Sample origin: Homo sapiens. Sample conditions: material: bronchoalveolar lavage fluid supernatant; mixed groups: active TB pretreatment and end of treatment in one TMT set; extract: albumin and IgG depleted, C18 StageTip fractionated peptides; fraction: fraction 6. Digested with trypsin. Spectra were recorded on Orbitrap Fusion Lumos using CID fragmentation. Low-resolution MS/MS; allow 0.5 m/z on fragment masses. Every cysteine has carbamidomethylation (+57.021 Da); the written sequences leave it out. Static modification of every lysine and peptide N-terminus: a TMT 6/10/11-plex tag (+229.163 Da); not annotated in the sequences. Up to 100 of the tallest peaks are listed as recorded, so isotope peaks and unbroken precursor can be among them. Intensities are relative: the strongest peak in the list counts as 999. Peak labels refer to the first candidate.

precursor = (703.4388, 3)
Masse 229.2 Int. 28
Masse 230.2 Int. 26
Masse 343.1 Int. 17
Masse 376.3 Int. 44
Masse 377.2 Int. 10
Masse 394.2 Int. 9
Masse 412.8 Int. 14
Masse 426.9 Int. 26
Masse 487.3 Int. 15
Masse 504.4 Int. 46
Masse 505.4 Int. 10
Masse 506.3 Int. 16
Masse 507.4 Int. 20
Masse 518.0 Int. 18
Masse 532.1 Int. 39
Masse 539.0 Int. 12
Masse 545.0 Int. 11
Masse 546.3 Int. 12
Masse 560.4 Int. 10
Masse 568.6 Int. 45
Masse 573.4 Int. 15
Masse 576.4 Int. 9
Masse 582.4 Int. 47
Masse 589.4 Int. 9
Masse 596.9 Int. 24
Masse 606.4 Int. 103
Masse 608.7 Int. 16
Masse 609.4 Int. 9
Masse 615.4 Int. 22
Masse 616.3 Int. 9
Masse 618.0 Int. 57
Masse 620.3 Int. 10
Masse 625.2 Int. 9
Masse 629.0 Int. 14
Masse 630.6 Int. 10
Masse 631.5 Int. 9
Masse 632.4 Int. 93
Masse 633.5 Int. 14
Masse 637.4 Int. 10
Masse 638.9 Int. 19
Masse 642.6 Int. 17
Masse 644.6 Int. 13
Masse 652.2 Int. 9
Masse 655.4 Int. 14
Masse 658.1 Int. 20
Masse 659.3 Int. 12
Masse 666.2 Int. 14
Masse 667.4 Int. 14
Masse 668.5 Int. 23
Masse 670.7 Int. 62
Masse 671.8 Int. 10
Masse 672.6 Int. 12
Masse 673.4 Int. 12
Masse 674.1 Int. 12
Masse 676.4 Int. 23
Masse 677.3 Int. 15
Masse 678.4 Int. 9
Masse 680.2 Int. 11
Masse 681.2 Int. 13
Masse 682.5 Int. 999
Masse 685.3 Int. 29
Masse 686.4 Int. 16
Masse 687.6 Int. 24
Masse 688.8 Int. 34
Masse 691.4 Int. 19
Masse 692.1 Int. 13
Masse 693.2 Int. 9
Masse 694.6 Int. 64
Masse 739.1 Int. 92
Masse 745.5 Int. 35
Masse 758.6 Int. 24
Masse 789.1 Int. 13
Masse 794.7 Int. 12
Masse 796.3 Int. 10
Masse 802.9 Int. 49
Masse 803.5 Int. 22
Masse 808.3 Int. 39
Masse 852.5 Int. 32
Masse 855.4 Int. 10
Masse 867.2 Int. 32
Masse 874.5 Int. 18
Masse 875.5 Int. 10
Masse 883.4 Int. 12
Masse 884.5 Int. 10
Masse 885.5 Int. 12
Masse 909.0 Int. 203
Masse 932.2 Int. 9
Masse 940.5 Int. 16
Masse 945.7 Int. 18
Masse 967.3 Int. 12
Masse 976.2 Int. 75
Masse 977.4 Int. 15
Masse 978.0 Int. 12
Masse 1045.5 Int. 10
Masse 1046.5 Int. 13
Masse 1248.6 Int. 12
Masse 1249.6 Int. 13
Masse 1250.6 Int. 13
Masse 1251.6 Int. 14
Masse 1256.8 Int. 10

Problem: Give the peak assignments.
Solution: 376.3 (y1), 377.2 (y1 M+1), 426.9 (b4++), 504.4 (y2), 505.4 (y2 M+1), 532.1 (b6++), 582.4 (b7++), 615.4 (y3-NH3), 616.3 (y3-NH3 M+1), 618.0 (b8++), 632.4 (y3), 633.5 (y3 M+1), 682.5 (b9++), 739.1 (b10++), 745.5 (y4), 802.9 (b11++), 852.5 (b4), 867.2 (b12++)

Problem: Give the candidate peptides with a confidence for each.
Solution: PKPAPLTAEIQQK, confident, 99%